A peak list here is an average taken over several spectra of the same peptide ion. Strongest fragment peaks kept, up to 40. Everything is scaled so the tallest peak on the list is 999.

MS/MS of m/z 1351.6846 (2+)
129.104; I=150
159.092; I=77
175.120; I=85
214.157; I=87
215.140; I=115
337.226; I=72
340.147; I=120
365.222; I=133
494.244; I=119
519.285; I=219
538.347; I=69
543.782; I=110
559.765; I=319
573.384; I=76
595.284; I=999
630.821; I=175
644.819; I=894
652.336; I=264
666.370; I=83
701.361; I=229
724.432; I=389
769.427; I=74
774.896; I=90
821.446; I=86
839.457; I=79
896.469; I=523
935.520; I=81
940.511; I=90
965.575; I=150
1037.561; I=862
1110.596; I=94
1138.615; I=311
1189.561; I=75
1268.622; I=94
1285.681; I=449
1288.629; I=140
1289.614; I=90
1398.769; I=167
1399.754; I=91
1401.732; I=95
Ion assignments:
175.120,y1 +R
538.347,y4 +HLL
724.432,y5 +W
839.457,y6 +D
940.511,y7 +T
1037.561,y8 +P
1138.615,y9 +T
1285.681,y10 +F
1398.769,y11 +I
821.446,y6-H2O
159.092,Imm-W
1399.754,y11 M+1
Potential peptides:
#1 M(ox)AHQHDRLEAVIFTPTDWHLLR (65%)
#2 MAHQHDRLEAVIFTP(ox)TDWHLLR (20%)
Positional isomers that this scan does not fully resolve.
Protein match: Universal stress protein E (uspE, P0AAC0)

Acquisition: The biological material was derived from Escherichia coli. The method of fragmentation was HCD.